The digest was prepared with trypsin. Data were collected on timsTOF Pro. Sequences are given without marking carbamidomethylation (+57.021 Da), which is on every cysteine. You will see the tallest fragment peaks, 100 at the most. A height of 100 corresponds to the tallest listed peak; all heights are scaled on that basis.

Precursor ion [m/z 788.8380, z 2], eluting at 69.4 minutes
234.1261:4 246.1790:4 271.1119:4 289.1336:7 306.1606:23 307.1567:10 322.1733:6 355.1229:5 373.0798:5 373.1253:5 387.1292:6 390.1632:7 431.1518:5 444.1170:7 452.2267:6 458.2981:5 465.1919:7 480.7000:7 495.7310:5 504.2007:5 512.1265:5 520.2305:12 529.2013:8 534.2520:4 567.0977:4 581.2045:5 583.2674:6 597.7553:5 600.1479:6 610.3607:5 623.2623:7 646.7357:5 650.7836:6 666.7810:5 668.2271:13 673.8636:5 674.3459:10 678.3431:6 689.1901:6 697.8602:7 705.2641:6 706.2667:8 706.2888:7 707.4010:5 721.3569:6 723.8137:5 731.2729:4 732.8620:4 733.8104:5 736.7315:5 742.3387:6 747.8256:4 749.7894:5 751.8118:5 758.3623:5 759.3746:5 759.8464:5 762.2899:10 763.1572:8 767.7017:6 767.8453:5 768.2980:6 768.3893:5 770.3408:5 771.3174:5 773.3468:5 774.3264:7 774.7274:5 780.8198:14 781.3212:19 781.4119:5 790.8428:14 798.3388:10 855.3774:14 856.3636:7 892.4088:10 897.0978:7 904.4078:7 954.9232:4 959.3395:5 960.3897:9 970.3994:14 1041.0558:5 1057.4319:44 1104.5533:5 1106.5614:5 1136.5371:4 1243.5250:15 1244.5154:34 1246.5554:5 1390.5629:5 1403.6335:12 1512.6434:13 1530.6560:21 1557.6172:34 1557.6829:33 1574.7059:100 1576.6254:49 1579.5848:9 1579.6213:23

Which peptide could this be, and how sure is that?
* WFWSDGSQMNYR (prob. 99%)

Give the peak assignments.
452.2267: y3+ +NYR | 583.2674: y4+ +M | 855.3774: y7+ +GSQ | 970.3994: y8+ +D | 1057.4319: y9+ +S | 1243.5250: y10+ +W | 1390.5629: y11+ +F | 520.2305: b3+ +WFW | 781.3212: y6-NH3+ | 306.1606: a2+